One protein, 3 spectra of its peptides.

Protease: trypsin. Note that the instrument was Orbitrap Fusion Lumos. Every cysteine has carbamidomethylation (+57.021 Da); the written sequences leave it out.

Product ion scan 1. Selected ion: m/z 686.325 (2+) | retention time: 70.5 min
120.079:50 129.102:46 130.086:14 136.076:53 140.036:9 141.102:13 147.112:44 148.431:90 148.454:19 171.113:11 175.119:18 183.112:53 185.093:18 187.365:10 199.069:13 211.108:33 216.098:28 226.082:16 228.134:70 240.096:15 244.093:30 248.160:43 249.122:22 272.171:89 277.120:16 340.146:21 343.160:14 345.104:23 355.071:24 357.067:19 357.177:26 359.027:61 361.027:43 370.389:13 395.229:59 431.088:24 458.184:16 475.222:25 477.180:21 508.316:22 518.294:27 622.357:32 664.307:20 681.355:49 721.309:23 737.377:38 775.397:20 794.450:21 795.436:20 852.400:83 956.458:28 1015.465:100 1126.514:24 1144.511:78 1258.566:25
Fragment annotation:
ion	m/z
imm. F	120.08
y(1)-H2O	129.10
y(1)-NH3	130.09
imm. Y	136.08
y(1)	147.11
b(2)-NH3	211.11
internal NE-CO	216.10
internal NE-H2O	226.08
b(2)	228.13
internal NE	244.09
y(2)	248.16
internal FT	249.12
b(3)-NH3	340.15
internal DNL	343.16
internal DDN	345.10
b(3)	357.18
y(3)	395.23
internal DDNL	458.18
y(4)	508.32
y(5)	622.36
y(6)	737.38
y(7)	852.40
y(8)	1015.47
y(9)-H2O	1126.51
y(9)	1144.51
y(10)	1258.57
Peptide: LNEYDDNLFTK (confidence 99%)

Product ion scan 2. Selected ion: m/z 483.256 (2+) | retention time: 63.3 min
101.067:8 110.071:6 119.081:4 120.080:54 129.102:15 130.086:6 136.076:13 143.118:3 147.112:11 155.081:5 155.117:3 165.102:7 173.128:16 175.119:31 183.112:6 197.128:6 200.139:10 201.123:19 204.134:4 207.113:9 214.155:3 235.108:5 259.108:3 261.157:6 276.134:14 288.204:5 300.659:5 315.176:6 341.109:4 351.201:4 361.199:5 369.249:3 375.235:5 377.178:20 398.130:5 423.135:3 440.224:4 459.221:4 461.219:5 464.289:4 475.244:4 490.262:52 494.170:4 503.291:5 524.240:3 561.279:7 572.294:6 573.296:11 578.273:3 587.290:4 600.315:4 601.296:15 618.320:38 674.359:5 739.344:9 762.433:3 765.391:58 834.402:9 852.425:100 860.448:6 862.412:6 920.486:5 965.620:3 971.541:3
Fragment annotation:
ion	m/z
imm. F	120.08
a(2)	173.13
y(1)	175.12
b(2)-H2O	183.11
b(2)	201.12
internal SF-CO	207.11
internal SF	235.11
internal FQ	276.13
y(5)-H2O++	300.66
y(3)	377.18
b(4)-NH3	459.22
y(4)	490.26
y(5)-H2O	600.32
y(5)-NH3	601.30
y(5)	618.32
y(6)	765.39
y(7)	852.43
Peptide: ISFQISDR (confidence 99%)

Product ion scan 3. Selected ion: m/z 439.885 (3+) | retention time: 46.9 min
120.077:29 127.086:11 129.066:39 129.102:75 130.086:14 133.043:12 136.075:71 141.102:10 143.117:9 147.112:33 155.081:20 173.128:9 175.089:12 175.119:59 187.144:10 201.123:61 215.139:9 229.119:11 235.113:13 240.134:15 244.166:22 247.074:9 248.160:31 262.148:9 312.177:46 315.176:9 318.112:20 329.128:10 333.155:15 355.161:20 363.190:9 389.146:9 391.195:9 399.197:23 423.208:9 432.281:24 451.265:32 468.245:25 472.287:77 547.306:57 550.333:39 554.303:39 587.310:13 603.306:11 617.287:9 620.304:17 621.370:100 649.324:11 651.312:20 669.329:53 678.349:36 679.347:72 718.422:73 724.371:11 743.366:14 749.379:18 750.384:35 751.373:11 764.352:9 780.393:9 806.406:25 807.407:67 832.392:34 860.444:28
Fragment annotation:
ion	m/z
imm. Y	136.08
y(1)	175.12
b(2)-H2O	240.13
y(2)	312.18
b(3)-H2O	355.16
y(3)-H2O	423.21
b(4)-H2O	468.25
y(4)	554.30
b(5)	649.32
y(5)	669.33
y(6)	832.39
Peptide: EKDLYDLEHR (confidence 98%)
Probable co-eluting peptide: AGAMDALTK, charge 2, m/z 439.23; its peaks: b(2) 129.07, y(1) 147.11, y(2) 248.16, y(4) 432.28, y(5) 547.31, y(6) 678.35, y(7) 749.38, y(8) 806.41

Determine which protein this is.
ODAD1 central coiled coil region domain-containing protein (g.31973, A0A1B6H0E5, Cuerna arida).

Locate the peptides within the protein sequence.
LNEYDDNLFTK (182-192), EKDLYDLEHR (193-202), ISFQISDR (281-288).

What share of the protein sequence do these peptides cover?
29/333 residues (9%).